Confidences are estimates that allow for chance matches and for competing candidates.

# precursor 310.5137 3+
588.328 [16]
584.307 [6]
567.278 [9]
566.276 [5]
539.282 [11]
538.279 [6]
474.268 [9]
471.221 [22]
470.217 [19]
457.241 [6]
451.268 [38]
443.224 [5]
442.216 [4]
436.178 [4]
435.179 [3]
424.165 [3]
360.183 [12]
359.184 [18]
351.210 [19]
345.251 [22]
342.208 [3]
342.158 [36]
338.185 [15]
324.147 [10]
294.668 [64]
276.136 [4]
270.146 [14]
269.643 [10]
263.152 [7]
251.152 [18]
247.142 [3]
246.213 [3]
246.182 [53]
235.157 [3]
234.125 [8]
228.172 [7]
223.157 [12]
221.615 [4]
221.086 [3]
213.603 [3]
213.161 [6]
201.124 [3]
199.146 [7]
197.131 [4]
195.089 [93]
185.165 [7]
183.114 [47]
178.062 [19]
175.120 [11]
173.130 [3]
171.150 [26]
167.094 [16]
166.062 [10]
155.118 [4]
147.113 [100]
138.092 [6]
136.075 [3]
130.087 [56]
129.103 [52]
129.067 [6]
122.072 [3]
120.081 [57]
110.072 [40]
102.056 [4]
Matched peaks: 175.12 y1, 338.19 y2, 451.27 y3, 588.33 y4, 294.67 y4(2+), 351.21 y5(2+), 342.21 b3, 102.06 a1, 201.12 a2, 110.07 imm H, 136.08 imm Y
Ranking:
* EVLHLYR (confidence 95%)
Chemical formula: C43H68N12O11
Theoretical neutral mass: 928.5131 Da
Precursor mass error: +6.7 ppm
Share of listed intensity explained: 20%
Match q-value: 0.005
Neutral mass: 928.519 Da
Residues whose order the peaks leave open: E1-V2

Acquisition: The sample was sourced from Saccharomyces cerevisiae. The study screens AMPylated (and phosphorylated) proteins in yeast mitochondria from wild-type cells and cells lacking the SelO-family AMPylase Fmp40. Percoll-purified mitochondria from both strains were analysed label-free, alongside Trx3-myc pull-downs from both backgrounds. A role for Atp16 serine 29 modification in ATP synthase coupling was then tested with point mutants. Sample conditions: material: mitochondria; genotype: fmp40 deletion; method: Orbitrap Exploris 480, DDA positive mode. The proteins were cleaved with trypsin. Fragmentation was carried out by HCD.